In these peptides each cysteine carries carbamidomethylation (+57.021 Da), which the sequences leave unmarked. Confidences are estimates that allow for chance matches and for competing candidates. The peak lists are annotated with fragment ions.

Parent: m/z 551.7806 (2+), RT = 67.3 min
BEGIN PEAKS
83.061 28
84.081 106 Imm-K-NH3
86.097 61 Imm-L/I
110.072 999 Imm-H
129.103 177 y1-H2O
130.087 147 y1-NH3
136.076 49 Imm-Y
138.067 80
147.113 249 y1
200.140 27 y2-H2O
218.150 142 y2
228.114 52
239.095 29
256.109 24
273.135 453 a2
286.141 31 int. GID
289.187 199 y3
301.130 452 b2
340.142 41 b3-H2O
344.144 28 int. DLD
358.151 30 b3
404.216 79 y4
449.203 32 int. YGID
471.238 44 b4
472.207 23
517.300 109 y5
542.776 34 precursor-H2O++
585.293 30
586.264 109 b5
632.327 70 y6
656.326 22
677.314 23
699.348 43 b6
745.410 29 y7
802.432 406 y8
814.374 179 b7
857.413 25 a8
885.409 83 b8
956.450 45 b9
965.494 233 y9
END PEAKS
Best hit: HYGIDLDAAK [50%]; alternatively HYGIDIDAAK [50%]
Mass alone cannot separate the I and L versions.
Observed mass: 1101.547 Da

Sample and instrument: Species in the dataset: Leishmania tarentolae and Trypanosoma cruzi strain CL Brener. Proteins precipitated with ammonium acetate in methanol, trypsin digested, analysed by nanoLC-MS/MS on a Q Exactive Plus with EASY-nLC 1000. Peptides were produced with trypsin as the protease.